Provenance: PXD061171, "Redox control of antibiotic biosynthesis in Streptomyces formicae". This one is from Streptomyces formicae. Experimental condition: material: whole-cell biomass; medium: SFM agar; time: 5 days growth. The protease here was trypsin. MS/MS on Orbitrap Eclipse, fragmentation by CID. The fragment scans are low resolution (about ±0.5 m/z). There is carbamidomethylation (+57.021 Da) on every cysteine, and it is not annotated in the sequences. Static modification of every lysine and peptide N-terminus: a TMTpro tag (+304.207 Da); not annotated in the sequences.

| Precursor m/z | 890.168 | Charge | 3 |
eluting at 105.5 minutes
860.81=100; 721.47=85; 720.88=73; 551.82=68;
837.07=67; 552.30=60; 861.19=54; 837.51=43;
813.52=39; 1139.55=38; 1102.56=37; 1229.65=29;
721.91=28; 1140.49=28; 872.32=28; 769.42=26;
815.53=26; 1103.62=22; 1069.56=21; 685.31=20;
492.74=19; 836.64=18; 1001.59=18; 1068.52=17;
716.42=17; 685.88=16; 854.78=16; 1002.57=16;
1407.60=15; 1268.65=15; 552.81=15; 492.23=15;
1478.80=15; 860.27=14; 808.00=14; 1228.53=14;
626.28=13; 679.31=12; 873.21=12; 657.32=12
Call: AGLAVVSVTPLGAPNPLSM[Oxidation]IEVAAA
Certainty: 0.60
Could also be: none close
What each peak is: 551.82 -> b9^2, 685.31 -> b12^2, 716.42 -> b5, 720.88 -> b13^2, 769.42 -> b14^2, 815.53 -> b6, 1001.59 -> b8, 1102.56 -> b9, 1103.62 -> b9+i, 1228.53 -> y12